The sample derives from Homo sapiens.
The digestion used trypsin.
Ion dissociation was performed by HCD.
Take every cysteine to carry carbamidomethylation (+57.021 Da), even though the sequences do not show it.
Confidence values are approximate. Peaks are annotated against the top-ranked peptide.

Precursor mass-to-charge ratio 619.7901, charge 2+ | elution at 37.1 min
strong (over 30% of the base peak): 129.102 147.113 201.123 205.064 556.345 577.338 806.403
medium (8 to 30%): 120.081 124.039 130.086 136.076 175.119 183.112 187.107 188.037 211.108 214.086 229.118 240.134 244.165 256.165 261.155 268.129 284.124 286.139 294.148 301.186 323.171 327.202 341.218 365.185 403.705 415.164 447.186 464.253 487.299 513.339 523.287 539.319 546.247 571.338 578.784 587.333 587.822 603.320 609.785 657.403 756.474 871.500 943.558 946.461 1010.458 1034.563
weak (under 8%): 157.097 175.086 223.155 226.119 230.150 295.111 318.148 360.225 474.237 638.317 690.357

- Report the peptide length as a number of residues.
  11 residues in total.

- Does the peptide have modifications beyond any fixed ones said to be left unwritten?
  Yes, namely oxidation on M4.

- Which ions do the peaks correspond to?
  y1 +K 147.113
y2 +N 261.155
y3 +V 360.225
y4 +Y 523.287
y5 +D 638.317
y7 +PA 806.403
y7^2 403.705
y9 +GM[Oxidation] 1010.458
b2 +EV 229.118
b3 +G 286.139
y1-H2O 129.102
y1-NH3 130.086
y9-CH4SO 946.461
b2-H2O 211.108
b3-H2O 268.129
b4-H2O 415.164
a2 201.123
internal PAD 284.124
internal PADY 447.186
imm. Y 136.076

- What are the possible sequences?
  EVGM[Oxidation]PADYVNK (99%)
Probably co-isolated: GM[Oxidation]YDVGLPSRK [z=2] - b2 205.064, y4 487.299, y6 657.403, y7 756.474, y8 871.500, y9 1034.563